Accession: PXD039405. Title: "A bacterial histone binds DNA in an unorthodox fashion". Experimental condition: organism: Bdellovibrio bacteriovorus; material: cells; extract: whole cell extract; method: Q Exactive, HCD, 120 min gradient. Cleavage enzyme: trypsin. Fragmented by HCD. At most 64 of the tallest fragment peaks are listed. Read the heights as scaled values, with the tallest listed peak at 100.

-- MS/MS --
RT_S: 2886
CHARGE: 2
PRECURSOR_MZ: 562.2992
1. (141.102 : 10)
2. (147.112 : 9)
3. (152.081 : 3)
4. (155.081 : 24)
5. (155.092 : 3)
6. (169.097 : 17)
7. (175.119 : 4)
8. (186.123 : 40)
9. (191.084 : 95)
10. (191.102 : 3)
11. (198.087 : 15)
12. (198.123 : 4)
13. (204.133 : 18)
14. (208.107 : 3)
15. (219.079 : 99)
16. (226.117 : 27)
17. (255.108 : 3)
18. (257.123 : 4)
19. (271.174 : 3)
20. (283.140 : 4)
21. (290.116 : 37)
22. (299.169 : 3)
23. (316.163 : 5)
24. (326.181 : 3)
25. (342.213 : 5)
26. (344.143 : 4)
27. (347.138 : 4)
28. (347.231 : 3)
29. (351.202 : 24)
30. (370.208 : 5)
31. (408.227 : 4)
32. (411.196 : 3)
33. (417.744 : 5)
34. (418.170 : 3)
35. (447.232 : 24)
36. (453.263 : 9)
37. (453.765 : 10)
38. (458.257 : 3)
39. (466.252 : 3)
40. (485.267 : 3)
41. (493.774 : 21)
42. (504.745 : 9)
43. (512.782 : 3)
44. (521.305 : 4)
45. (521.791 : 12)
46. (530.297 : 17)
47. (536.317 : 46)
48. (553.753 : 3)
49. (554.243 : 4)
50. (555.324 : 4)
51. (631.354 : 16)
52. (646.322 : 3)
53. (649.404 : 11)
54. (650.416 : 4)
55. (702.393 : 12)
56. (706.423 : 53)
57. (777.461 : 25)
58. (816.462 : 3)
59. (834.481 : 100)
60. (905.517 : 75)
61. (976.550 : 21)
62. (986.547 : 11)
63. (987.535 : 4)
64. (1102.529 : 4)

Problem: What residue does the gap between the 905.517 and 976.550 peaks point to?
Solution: The residue mass of alanine (A) is 71.037, which matches the gap of 71.033.

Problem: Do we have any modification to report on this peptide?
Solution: Yes, the peptide has oxidation on M1.

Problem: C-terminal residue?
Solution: Arginine, i.e. R.

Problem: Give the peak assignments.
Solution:
y1: 175.12
y5: 649.40
y6: 706.42
y7: 777.46
y8: 905.52
y8(2+): 453.26
y9: 976.55
b2: 219.08
b3: 347.14
b4: 418.17
b2-64: 155.08
b3-64: 283.14
b5-64: 411.20
a2: 191.08
prec-64(2+): 530.30
int QAG: 257.12

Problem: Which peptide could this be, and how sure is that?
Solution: M[+15.9949]AQAGFILTR (good, 95%)

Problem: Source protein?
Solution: DNA polymerase II (polB, P21189, Escherichia coli), residues 1 to 10.

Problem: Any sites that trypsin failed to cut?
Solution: No missed sites.